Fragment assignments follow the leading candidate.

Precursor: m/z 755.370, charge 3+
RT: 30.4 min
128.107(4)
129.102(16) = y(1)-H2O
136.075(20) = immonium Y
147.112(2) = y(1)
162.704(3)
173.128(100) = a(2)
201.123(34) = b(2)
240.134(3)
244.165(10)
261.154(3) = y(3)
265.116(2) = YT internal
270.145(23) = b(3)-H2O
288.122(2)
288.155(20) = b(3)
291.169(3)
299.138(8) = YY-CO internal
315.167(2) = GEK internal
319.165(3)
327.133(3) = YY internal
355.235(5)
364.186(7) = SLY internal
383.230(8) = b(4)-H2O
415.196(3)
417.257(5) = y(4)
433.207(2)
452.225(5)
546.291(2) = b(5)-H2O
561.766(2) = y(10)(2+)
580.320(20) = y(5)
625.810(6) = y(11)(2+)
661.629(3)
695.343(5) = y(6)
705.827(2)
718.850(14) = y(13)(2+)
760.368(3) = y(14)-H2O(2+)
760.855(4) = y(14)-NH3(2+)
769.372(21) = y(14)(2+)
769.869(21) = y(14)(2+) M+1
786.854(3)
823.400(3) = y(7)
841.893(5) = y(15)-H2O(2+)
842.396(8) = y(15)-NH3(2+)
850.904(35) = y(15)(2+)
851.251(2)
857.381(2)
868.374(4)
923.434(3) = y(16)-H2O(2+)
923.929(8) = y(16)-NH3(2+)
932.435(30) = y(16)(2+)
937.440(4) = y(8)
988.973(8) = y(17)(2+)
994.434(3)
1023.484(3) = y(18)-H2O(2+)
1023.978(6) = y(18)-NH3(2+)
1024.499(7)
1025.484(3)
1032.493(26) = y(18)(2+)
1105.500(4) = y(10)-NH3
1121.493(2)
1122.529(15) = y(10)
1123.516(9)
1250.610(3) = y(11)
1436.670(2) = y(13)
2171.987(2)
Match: SISLYYTGEKGQNQDYRGGK [confident]
PTMs: none | Protein match: Nucleolin (NCL, P19338) | Protein's organism: Homo sapiens | Order not shown by the fragments: S1-I2, G8-E9, G11-Q12

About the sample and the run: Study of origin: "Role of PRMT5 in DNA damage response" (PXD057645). In terms of species, the sample is from Homo sapiens. Enzymatic digestion was performed using trypsin. The spectra come from Orbitrap Exploris 240, and fragmentation was by HCD.